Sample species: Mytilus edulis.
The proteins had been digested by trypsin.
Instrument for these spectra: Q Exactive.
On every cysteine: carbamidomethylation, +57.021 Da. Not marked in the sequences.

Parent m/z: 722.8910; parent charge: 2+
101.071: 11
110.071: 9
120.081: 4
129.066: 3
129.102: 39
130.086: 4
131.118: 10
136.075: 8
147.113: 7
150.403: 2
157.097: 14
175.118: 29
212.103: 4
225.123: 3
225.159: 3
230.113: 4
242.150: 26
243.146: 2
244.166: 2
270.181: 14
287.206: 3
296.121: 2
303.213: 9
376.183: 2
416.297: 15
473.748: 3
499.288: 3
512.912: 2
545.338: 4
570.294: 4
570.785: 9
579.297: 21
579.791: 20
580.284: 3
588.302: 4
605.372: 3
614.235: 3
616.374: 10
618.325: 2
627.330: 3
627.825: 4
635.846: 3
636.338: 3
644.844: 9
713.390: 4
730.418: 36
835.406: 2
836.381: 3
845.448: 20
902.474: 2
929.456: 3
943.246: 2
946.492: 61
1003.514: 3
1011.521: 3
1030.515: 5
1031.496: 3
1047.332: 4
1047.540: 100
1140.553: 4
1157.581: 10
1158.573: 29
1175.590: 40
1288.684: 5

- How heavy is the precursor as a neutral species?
  The value is 1443.767 Da, the product of (m/z − 1.00728) and 2.

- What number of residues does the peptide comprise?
  Its length is 13 residues.

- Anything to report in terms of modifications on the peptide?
  No, nothing to report.

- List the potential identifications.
  1. GVIQTTDNAEIKR 0.99

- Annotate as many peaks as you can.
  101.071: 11 [Q immonium]
110.071: 9 [unknown]
120.081: 4 [unknown]
129.066: 3 [unknown]
129.102: 39 [a2]
130.086: 4 [unknown]
131.118: 10 [unknown]
136.075: 8 [unknown]
147.113: 7 [unknown]
150.403: 2 [unknown]
157.097: 14 [b2]
175.118: 29 [y1]
212.103: 4 [internal-QT-H2O]
225.123: 3 [unknown]
225.159: 3 [unknown]
230.113: 4 [internal-QT]
242.150: 26 [internal-IQ]
243.146: 2 [unknown]
244.166: 2 [unknown]
270.181: 14 [b3]
287.206: 3 [unknown]
296.121: 2 [unknown]
303.213: 9 [y2]
376.183: 2 [unknown]
416.297: 15 [y3]
473.748: 3 [y8(2+)]
499.288: 3 [b5]
512.912: 2 [unknown]
545.338: 4 [y4]
570.294: 4 [unknown]
570.785: 9 [unknown]
579.297: 21 [y10-H2O(2+)]
579.791: 20 [y10-NH3(2+)]
580.284: 3 [unknown]
588.302: 4 [y10(2+)]
605.372: 3 [unknown]
614.235: 3 [unknown]
616.374: 10 [y5]
618.325: 2 [unknown]
627.330: 3 [unknown]
627.825: 4 [unknown]
635.846: 3 [unknown]
636.338: 3 [y11-NH3(2+)]
644.844: 9 [y11(2+)]
713.390: 4 [y6-NH3]
730.418: 36 [y6]
835.406: 2 [unknown]
836.381: 3 [unknown]
845.448: 20 [y7]
902.474: 2 [unknown]
929.456: 3 [unknown]
943.246: 2 [unknown]
946.492: 61 [y8]
1003.514: 3 [unknown]
1011.521: 3 [unknown]
1030.515: 5 [y9-NH3]
1031.496: 3 [unknown]
1047.332: 4 [unknown]
1047.540: 100 [y9]
1140.553: 4 [unknown]
1157.581: 10 [y10-H2O]
1158.573: 29 [y10-NH3]
1175.590: 40 [y10]
1288.684: 5 [y11]

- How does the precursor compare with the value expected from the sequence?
  The m/z should be 722.8914 in theory, so the error is -0.5 ppm.

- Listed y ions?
  y1, y2, y3, y4, y5, y6, y7, y8, y9, y10 and y11.